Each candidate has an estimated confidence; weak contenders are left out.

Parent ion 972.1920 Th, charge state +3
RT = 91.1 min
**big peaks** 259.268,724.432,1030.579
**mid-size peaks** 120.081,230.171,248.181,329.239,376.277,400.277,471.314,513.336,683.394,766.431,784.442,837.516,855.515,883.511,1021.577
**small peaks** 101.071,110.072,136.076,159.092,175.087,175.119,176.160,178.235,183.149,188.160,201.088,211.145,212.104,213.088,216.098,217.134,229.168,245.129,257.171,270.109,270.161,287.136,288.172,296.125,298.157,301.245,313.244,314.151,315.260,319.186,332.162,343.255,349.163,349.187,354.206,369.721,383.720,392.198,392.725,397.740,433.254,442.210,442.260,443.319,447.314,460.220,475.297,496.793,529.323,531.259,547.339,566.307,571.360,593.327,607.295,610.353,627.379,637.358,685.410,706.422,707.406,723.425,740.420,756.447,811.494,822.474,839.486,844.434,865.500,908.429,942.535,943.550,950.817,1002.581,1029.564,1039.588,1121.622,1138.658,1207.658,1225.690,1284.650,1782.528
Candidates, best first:
- [+229.1629]-VAAPDTVFPFSQAESVW[+15.9949]LPNHK[+229.1629] 0.90
PTMs: a TMT 6/10/11-plex tag on the N-terminus, oxidation on W17 and a TMT 6/10/11-plex tag on K22
Formula: C130[13C]8H206N30[15N]2O37
Theoretical neutral mass: 2913.5431 Da
Mass error: +3.8 ppm
Explained intensity: 68%
Bond coverage: 15 of 21
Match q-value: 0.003
Source protein: Pyruvate dehydrogenase E1 component subunit beta (pdhB, P21882)
Protein positions: 292-313
Residues whose order the peaks leave open: P4-D5, P9-E14
Identified fragments: 376.277 is y1, 513.336 is y2, 257.171 is y2²⁺, 627.379 is y3, 724.432 is y4, 837.516 is y5, 1039.588 is y6, 1138.658 is y7, 1225.690 is y8, 329.239 is b1, 400.277 is b2, 471.314 is b3, 683.394 is b5, 784.442 is b6, 883.511 is b7, 1030.579 is b8, 610.353 is y3-NH3, 706.422 is y4-H2O, 707.406 is y4-NH3, 354.206 is y4-NH3²⁺, 1284.650 is y21-H2O²⁺, 766.431 is b6-H2O, 865.500 is b7-H2O, 301.245 is a1, 443.319 is a3, 756.447 is a6, 855.515 is a7, 1002.581 is a8, 183.149 is LP-CO internal, 201.088 is AE internal, 211.145 is LP internal, 212.104 is PN internal, 213.088 is PD internal, 216.098 is SQ internal, 217.134 is FP-CO internal, 245.129 is FP internal, 287.136 is SQA internal, 314.151 is PFS-H2O internal, 332.162 is PFS internal, 349.163 is PNH internal, 392.198 is FPF internal, 460.220 is PFSQ internal, 531.259 is PFSQA internal, 101.071 is Imm-Q, 110.072 is Imm-H, 120.081 is Imm-F, 159.092 is Imm-W, 230.171 is tag ion

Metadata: Taxon: Bacillus subtilis PY79. Recorded for this sample: strain: PY79; material: mature spores; extract: high pH reversed-phase peptide fraction; fraction: 6. Digestion of the proteins employed trypsin. Spectra from Orbitrap Fusion.